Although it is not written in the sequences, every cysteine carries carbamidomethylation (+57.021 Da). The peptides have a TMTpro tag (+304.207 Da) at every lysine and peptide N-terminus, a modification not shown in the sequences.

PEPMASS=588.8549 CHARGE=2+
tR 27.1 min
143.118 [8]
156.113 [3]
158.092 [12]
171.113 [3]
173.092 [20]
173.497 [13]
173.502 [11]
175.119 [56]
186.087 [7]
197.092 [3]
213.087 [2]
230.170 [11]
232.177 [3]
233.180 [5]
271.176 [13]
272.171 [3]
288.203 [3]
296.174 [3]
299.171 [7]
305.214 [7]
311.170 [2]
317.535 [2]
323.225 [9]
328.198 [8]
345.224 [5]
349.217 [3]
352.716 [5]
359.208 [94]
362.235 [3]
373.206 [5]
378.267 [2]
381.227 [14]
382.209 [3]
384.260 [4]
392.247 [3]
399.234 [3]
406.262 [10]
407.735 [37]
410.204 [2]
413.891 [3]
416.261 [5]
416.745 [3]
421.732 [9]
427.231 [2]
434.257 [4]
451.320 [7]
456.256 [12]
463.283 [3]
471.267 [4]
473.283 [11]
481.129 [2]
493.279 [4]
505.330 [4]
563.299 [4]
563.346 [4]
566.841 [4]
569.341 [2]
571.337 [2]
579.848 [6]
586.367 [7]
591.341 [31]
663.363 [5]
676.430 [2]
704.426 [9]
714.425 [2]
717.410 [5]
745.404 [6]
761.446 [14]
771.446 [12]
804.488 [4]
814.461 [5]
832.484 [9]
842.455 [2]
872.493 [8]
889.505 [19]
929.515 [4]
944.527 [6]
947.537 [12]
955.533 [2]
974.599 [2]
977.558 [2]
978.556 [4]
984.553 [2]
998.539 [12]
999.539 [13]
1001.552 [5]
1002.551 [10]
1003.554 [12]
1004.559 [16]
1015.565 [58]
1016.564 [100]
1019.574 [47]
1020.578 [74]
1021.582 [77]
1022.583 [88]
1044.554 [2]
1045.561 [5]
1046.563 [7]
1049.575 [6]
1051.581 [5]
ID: SAQLGAGLR (0.50); else SAQGLAGLR (0.20); else something unlisted (0.30)
Fragment ions for the leading candidate: 158.092 is y1-NH3; 175.119 is y1; 186.087 is internal-GAG; 271.176 is y2-NH3; 288.203 is y2; 299.171 is internal-QLG; 305.214 is intact tag; 328.198 is y3-NH3; 345.224 is y3; 392.247 is b1; 399.234 is y4-NH3; 416.261 is y4; 456.256 is y5-NH3; 463.283 is b2; 473.283 is y5; 563.346 is a3; 569.341 is y6-NH3; 579.848 is parent-H2O(2+); 586.367 is y6; 591.341 is b3; 676.430 is a4; 704.426 is b4; 714.425 is y7; 761.446 is b5; 804.488 is a6; 832.484 is b6; 889.505 is b7

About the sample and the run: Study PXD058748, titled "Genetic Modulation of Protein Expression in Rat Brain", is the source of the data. Organism: Rattus norvegicus. Conditions of this sample: material: whole brain. For digestion, trypsin was used. Spectra from Orbitrap Fusion, fragmentation method HCD.